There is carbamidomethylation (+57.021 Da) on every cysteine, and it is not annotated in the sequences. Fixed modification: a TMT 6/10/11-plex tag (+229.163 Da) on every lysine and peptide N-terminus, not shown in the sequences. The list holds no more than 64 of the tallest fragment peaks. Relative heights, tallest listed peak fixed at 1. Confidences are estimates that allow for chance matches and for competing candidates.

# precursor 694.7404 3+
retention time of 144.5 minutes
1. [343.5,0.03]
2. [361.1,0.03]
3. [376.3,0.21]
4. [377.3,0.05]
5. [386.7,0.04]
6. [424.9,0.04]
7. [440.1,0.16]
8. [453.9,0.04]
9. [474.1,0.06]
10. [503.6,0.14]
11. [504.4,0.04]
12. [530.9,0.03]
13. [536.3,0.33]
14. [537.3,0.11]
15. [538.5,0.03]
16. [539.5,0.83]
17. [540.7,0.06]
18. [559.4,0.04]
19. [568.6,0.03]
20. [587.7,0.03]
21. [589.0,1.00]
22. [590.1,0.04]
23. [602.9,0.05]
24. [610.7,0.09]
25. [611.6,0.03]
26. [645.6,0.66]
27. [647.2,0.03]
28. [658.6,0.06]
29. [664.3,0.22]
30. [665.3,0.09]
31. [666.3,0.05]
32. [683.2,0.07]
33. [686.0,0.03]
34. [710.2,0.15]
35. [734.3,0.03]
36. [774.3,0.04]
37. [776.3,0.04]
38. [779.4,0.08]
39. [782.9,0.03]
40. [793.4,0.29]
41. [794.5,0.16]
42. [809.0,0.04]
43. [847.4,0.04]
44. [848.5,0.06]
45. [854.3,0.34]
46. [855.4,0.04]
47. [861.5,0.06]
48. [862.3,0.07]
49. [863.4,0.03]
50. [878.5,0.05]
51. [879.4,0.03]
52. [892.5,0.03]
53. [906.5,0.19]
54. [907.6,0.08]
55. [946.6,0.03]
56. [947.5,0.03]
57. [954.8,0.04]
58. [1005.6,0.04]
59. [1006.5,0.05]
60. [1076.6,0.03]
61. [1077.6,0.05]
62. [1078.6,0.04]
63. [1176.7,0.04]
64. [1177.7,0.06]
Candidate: LPPELVQAVIEQCK (very strong, 99%)
Modifications: only the fixed ones; Formula: C88[13C]8H162N20[15N]2O26S; Mass error: +1.6 ppm; Observed mass: 2081.199 Da; Stretches of unproven order: L1-L5
Marked peaks: 376.3 [y1+]; 377.3 [y1+ iso1]; 503.6 [b7++ or y6++]; 536.3 [y2+]; 539.5 [b8++]; 589.0 [b9++]; 602.9 [y8++]; 645.6 [b10++]; 664.3 [y3+]; 665.3 [y3+ iso1]; 710.2 [b11++]; 779.4 [b5+]; 793.4 [y4+]; 794.5 [y4+ iso1]; 854.3 [b13++]; 878.5 [b6+]; 879.4 [b6+ iso1]; 906.5 [y5+]; 907.6 [y5+ iso1]; 1005.6 [y6+]; 1006.5 [b7+]; 1076.6 [y7+]; 1077.6 [b8+]; 1078.6 [b8+ iso1]; 1176.7 [b9+]

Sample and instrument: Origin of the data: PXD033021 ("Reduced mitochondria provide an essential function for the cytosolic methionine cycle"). Organism(s): Paratrimastix pyriformis. Conditions of this sample: material: cells; tmt channels: differential centrifugation subcellular fractions (LOPIT). Enzyme used for proteolysis: trypsin. Mass spectrometer: Orbitrap Fusion. Fragmentation method: CID. Low-resolution MS/MS; allow 0.5 m/z on fragment masses.